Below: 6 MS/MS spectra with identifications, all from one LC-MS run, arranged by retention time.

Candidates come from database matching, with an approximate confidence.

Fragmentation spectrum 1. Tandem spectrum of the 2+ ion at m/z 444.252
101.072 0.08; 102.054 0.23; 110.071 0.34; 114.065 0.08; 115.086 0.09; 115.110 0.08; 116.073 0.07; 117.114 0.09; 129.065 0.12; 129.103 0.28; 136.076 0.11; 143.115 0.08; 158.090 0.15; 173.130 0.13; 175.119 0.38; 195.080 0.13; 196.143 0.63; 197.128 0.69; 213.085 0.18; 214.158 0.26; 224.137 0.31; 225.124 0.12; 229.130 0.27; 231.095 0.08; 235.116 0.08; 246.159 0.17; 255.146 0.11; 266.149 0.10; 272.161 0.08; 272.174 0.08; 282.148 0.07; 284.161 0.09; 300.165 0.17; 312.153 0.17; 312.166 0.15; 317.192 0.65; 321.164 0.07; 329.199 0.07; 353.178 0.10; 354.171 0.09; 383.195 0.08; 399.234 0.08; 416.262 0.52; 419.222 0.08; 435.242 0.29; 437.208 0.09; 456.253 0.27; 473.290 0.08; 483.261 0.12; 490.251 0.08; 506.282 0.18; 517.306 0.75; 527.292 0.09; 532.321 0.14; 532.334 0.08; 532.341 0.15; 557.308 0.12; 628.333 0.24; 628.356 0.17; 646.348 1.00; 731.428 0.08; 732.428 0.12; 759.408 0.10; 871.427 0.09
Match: QLETVAAR
Probability: 0.99
Chemical formula: C37H66N12O13
Fragment assignments: 646.348 = y6, 517.306 = y5, 317.192 = y3, 416.262 = y4, 175.119 = y1, 224.137 = b2-H2O, 435.242 = p-H2O++, 229.130 = y2-NH3, 214.158 = a2, 628.333 = y6-H2O, 102.054 = E immonium, 213.085 = int ET-H2O, 300.165 = y3-NH3, 246.159 = y2, 158.090 = y1-NH3, 225.124 = b2-NH3, 353.178 = b3-H2O, 354.171 = b3-NH3, 399.234 = y4-NH3, 101.072 = a1, 231.095 = int ET, 272.161 = int TVA

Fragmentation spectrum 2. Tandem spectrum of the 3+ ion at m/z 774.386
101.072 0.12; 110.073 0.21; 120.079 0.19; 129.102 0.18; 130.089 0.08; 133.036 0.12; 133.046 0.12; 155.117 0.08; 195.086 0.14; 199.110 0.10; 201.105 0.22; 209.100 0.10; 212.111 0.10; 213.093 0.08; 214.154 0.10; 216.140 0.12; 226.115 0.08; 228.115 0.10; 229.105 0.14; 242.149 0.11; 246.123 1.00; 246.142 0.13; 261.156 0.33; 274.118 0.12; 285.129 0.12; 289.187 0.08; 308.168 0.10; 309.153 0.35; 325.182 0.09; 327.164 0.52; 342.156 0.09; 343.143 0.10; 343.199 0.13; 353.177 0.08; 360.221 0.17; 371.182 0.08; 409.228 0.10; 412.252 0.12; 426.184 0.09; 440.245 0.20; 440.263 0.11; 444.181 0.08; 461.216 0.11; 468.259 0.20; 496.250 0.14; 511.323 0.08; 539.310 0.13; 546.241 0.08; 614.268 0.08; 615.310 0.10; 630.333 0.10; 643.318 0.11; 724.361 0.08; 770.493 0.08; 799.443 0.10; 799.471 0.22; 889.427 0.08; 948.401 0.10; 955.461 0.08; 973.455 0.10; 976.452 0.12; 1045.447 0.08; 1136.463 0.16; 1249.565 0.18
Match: C[Carbamidomethyl]LSTLGHFGFEC[Carbamidomethyl]LPTQLVNK
Probability: 0.90
Chemical formula: C103H161N27O30S2
Fragment assignments: 246.123 = a2, 327.164 = int PTQ, 309.153 = int PTQ-H2O, 261.156 = y2, 799.471 = y7, 110.073 = H immonium, 120.079 = F immonium, 129.102 = y1-H2O, 1249.565 = b11, 360.221 = y3, 343.199 = y3-NH3, 101.072 = Q immonium, 274.118 = b2, 343.143 = b3-H2O, 973.455 = b9, 342.156 = int GHF, 955.461 = b9-H2O

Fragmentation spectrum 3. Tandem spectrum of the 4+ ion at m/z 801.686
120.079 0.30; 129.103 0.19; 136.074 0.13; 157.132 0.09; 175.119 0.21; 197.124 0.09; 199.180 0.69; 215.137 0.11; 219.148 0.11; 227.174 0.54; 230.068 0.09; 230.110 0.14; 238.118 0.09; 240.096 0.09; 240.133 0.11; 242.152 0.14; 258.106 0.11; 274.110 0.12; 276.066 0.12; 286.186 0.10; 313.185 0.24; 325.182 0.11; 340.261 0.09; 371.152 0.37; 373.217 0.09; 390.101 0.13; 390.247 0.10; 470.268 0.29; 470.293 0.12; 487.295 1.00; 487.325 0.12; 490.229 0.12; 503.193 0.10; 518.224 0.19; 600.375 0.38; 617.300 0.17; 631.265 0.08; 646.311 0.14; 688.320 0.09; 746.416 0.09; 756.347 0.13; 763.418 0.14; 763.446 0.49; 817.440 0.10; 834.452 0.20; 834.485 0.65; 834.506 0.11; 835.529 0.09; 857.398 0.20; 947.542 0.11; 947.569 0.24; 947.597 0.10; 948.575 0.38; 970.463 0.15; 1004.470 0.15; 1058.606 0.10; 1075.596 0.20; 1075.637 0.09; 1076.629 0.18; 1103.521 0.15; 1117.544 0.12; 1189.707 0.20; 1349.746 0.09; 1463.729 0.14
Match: ILITQEKPSADFVALNDC[Carbamidomethyl]LQLAYLPSKR
Probability: 0.90
Chemical formula: C144H235N37O43S
Fragment assignments: 487.295 = y4, 199.180 = a2, 834.485 = y7, 227.174 = b2, 763.446 = y6, 600.375 = y5, 120.079 = F immonium, 470.268 = y4-NH3, 947.569 = y8, 313.185 = int KPS, 175.119 = y1, 518.224 = int PSADF, 242.152 = int LQ, 136.074 = Y immonium, 276.066 = int DC[Carbamidomethyl], 215.137 = int IT, 503.193 = int LNDC[Carbamidomethyl], 390.247 = y3, 286.186 = y2-NH3, 1058.606 = y9-NH3, 746.416 = y6-NH3, 373.217 = y3-NH3, 340.261 = b3, 1075.637 = y9

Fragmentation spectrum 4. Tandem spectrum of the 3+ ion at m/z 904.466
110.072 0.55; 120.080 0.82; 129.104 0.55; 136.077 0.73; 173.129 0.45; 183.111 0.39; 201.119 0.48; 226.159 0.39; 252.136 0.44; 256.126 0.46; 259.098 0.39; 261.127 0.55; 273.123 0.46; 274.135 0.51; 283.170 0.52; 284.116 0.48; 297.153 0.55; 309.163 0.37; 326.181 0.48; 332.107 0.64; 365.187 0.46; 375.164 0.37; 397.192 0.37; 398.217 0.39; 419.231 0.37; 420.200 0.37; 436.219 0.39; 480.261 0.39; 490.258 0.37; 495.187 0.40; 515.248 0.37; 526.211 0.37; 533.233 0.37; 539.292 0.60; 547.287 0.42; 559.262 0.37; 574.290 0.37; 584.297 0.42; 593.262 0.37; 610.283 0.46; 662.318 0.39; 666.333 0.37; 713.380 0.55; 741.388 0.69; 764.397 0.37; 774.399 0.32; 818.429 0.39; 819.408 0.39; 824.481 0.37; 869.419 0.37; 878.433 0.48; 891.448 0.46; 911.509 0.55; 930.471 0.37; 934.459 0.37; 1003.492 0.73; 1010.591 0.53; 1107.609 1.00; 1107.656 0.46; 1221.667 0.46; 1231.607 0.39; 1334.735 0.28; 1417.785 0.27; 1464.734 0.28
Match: NREEVIFDNLM[Oxidation]LNPVSQLSHAIR
Probability: 0.90
Chemical formula: C117H191N35O37S
Fragment assignments: 1107.609 = y10, 120.080 = F immonium, 136.077 = b2++, 1003.492 = b8, 741.388 = b6, 110.072 = H immonium, 911.509 = y8, 1010.591 = y9, 610.283 = b5-H2O, 1221.667 = y11, 436.219 = b7-NH3++, 824.481 = y7, 559.262 = b9++, 1464.734 = y13-NH3, 1334.735 = y12, 1417.785 = y13-CH4SO

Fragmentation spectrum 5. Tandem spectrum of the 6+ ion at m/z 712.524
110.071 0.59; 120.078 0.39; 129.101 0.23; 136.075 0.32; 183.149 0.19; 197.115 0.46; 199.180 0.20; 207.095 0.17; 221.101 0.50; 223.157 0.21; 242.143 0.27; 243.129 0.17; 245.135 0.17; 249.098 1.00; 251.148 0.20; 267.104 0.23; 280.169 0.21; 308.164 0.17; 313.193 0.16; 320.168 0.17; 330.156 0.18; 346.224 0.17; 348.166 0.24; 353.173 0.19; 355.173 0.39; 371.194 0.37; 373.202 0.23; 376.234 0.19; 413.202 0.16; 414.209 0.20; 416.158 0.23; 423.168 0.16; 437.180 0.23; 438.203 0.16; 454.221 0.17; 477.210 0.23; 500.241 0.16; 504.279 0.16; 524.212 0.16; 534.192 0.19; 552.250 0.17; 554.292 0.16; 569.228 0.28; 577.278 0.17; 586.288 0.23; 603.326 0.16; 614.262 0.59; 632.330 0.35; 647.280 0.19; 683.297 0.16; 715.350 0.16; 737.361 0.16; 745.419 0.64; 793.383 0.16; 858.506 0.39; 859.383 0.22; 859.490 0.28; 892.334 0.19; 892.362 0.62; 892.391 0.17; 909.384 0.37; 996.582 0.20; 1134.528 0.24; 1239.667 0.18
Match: [Gln->pyro-Glu]-QHVEHYDKIQELTQMLQESHSSLVSTNEHLLQELSR
Probability: 0.90
Chemical formula: C183H289N53O63S
Fragment assignments: 249.098 = b2, 745.419 = y6, 892.362 = b7, 614.262 = b5, 110.071 = H immonium, 221.101 = a2, 858.506 = y7, 371.194 = int IQE, 632.330 = y5, 136.075 = Y immonium, 348.166 = b3, 416.158 = int HYD, 477.210 = b4, 330.156 = b3-H2O, 308.164 = y5-NH3++, 320.168 = a3, 554.292 = y9-NH3++, 504.279 = y4

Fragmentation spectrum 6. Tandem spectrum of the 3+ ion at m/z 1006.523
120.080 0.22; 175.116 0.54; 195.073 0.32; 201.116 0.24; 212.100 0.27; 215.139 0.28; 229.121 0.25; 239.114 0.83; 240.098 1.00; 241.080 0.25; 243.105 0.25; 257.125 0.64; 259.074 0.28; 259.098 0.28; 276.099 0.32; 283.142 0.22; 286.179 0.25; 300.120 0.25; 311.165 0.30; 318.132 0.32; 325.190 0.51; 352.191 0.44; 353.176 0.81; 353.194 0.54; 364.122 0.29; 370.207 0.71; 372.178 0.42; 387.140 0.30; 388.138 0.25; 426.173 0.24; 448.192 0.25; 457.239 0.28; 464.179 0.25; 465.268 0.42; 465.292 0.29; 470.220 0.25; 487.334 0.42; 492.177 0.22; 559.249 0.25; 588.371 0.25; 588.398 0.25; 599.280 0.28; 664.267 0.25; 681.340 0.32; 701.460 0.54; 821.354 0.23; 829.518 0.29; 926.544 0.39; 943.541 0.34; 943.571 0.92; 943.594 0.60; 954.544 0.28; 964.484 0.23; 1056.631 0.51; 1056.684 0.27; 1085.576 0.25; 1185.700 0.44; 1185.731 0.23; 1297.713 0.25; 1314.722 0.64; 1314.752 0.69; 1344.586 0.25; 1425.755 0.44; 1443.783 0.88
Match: QQLLSEM[Oxidation]QATTDVLEEEINQLTALKR
Probability: 0.90
Chemical formula: C127H217N35O47S
Fragment assignments: 240.098 = b2-NH3, 943.571 = y8, 1443.783 = y12, 239.114 = b2-H2O, 353.176 = b3-NH3, 370.207 = b3, 1314.752 = y11, 257.125 = b2, 175.116 = y1, 701.460 = y6, 1425.755 = y12-H2O, 1185.700 = y10, 352.191 = b3-H2O, 372.178 = int LEE, 487.334 = y4, 926.544 = y8-NH3, 318.132 = int TTD, 276.099 = int M[Oxidation]Q, 829.518 = y7, 457.239 = int NQLT, 215.139 = int LT, 388.138 = int EEE, 286.179 = y5-NH3++, 1297.713 = y11-NH3, 1344.586 = b12-H2O, 300.120 = int TTD-H2O, 492.177 = int SEM[Oxidation]Q

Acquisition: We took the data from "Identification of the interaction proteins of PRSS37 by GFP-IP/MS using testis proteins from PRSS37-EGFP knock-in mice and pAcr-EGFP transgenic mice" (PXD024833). Material from Mus musculus was analysed. Testis lysates immunoprecipitated with anti-GFP mAb magnetic beads; SDS elution, TCA precipitation, reduction/alkylation, trypsin digestion; nanoLC C18 90 min gradient on TripleTOF 5600, IDA mode. Sample details: material: testis; genotype: PRSS37-EGFP knock-in heterozygous; extract: anti-GFP immunoprecipitation. The digestion used trypsin. Source instrument: TripleTOF 5600.